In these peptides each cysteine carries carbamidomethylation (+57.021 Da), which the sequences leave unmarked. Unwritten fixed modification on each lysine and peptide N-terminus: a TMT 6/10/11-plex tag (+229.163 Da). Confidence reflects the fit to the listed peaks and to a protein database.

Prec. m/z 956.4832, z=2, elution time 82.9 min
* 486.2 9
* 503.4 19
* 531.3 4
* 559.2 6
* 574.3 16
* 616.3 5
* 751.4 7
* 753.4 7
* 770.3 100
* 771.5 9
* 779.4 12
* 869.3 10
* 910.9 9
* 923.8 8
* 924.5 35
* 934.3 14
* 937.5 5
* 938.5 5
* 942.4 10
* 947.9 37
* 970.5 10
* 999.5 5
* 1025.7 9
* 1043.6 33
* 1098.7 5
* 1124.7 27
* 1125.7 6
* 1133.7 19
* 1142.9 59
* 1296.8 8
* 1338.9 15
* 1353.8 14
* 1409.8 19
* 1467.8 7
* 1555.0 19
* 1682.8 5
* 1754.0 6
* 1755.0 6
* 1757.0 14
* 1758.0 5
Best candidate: QSNGYYTVPVAPACR
Certainty: secure
Precursor error: +0.4 ppm
Cleavages seen: 10 of 14
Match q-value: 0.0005
Protein match: Phosphoserine aminotransferase (PAPYR_1542, A0ABQ8URU9)
Residues: 288-302
Residues whose order the peaks leave open: P9-V10, P12-R15
Fragment assignments:
m/z 503.4: y4
m/z 574.3: y5
m/z 770.3: y7
m/z 869.3: y8
m/z 970.5: y9
m/z 1133.7: y10
m/z 1296.8: y11
m/z 1353.8: y12
m/z 1467.8: y13
m/z 1555.0: y14
m/z 616.3: b4
m/z 779.4: b5
m/z 942.4: b6
m/z 1043.6: b7
m/z 1142.9: b8
m/z 1338.9: b10
m/z 1409.8: b11
m/z 753.4: y7-NH3
m/z 924.5: b6-H2O
m/z 1025.7: b7-H2O
m/z 1124.7: b8-H2O
m/z 531.3: a3
m/z 751.4: a5
m/z 486.2: y9 2+ or y4-NH3
m/z 947.9: p-H2O 2+
m/z 771.5: y7 13C

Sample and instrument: The sample under study is from Paratrimastix pyriformis. Conditions of this sample: material: cells; tmt channels: differential centrifugation subcellular fractions (LOPIT). Digest: trypsin. Spectra were recorded on Orbitrap Fusion using CID fragmentation. Fragment m/z values are accurate only to about 0.5.